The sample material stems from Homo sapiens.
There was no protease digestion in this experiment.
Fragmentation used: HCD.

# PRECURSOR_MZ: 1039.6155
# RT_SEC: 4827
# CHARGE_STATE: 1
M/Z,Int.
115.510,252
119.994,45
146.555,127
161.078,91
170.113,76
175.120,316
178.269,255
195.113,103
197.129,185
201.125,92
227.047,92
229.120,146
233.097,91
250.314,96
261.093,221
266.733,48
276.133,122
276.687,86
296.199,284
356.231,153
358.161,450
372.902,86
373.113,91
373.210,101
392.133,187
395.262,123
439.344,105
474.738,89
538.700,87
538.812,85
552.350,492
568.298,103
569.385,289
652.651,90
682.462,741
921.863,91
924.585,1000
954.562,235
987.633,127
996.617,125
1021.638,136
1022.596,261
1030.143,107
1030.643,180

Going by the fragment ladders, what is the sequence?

The 1+ precursor ion, m/z 1039.6155, has neutral mass 1038.608 Da.

y series read C-terminus first; origin at water plus a proton (19.018):
y1 175.120: +156.102 = R
y? 569.385: +394.265 = an unassigned stretch
y? 682.462: +113.077 = L/I
y? 924.585: +242.123 = tentatively E + L/I, or K + N, order unknown
Between the last y ion and the whole peptide (MH+): 115.03 = D

For the b series, read from the N-terminus and start from a proton (1.007):
b2 229.120: +228.113 = tentatively D + L/I, or E + V, or M + P, order unknown
b3 358.161: +129.041 = E
b5 568.298: +210.137 = tentatively L/I + P, order unknown

Joining the ladders at b 229.120 and y 924.585: 113.08 = L/I
Joining the ladders at b 568.298 and y 569.385: 97.06 = P
Joining the ladders at b 568.298 and y 175.120: 297.20 = an unassigned stretch

So far the sequence reads DLELP[gap 297.20]R, with masses in place of the unread parts. L stands for leucine or isoleucine, which have the same mass.

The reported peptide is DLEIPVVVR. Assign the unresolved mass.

297.20 = VVV (calculated 297.205)
Calculated mass 1038.607 Da; observed 1038.608 Da.

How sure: 99%
Fragment ions: y8 at 924.59 | y6 at 682.46 | y5-NH3 at 552.35 | b3 at 358.16 | y1 at 175.12 | y5 at 569.39 | int(PVV) at 296.20 | precursor-NH3 at 1022.60 | int(PV) at 197.13 | b2 at 229.12 | b5 at 568.30 | a2 at 201.13